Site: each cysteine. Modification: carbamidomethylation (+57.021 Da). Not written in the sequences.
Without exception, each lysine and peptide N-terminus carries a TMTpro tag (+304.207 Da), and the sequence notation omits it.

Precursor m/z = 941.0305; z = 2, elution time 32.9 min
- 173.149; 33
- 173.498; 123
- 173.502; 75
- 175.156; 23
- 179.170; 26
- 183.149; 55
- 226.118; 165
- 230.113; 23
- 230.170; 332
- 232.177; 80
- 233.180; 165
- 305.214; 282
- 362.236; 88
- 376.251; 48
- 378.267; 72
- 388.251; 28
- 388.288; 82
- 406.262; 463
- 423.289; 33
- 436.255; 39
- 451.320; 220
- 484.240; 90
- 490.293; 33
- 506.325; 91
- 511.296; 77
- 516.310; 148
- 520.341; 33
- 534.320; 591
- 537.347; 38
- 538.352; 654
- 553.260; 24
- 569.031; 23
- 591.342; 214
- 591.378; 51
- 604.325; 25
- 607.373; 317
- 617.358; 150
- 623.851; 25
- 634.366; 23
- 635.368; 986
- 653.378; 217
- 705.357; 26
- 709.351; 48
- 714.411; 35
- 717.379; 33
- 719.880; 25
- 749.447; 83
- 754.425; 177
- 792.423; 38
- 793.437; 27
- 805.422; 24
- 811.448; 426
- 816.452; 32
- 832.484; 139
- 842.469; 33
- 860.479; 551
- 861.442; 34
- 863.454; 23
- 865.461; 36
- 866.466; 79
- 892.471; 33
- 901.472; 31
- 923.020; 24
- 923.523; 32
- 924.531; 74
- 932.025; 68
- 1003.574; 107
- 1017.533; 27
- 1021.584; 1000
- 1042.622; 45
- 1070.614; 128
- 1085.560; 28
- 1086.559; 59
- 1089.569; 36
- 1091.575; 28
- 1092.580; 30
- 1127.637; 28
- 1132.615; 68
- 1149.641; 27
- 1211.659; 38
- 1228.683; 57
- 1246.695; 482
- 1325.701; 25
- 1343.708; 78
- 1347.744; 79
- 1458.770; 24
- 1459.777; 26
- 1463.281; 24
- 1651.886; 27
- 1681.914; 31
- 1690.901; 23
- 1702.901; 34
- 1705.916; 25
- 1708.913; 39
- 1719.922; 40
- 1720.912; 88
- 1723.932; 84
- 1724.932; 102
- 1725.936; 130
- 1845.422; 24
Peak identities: 451.32 is y1 | 538.35 is y2 | 653.38 is y3 | 754.43 is y4 | 811.45 is y5 | 924.53 is y6 | 1021.58 is y7 | 511.30 is y7(2+) | 1149.64 is y8 | 1246.70 is y9 | 623.85 is y9(2+) | 1347.74 is y10 | 406.26 is b1 | 534.32 is b2 | 635.37 is b3 | 860.48 is b5 | 1070.61 is b7 | 1127.64 is b8 | 1228.68 is b9 | 1343.71 is b10 | 520.34 is y2-18 | 793.44 is y5-18 | 1003.57 is y7-18 | 1132.62 is y8-17 | 1458.77 is y11-17 | 516.31 is b2-18 | 617.36 is b3-18 | 714.41 is b4-18 | 842.47 is b5-18 | 1211.66 is b9-17 | 1325.70 is b10-18 | 378.27 is a1 | 506.33 is a2 | 607.37 is a3 | 832.48 is a5 | 1042.62 is a7 | 932.03 is precursor-18(2+) | 226.12 is internal PQ | 230.11 is internal QT | 436.26 is internal PQPL | 484.24 is internal PLGTD | 305.21 is tag ion | 1459.78 is y11-17 13C
Top candidate: TQTPQPLGTDSK, very strong
Formula: C69[13C]14H139N17[15N]4O27 | Calculated mass: 1880.0500 Da | Mass error: -1.9 ppm | Backbone bonds with an ion: 11 of 11 | Observed mass: 1880.046 Da | Residues the ladder does not order: none

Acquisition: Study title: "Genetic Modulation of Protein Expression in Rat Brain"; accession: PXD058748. The sample was taken from Rattus norvegicus. Conditions of this sample: material: whole brain. The peptides come from proteins digested with trypsin. Which instrument and fragmentation? Orbitrap Fusion and HCD.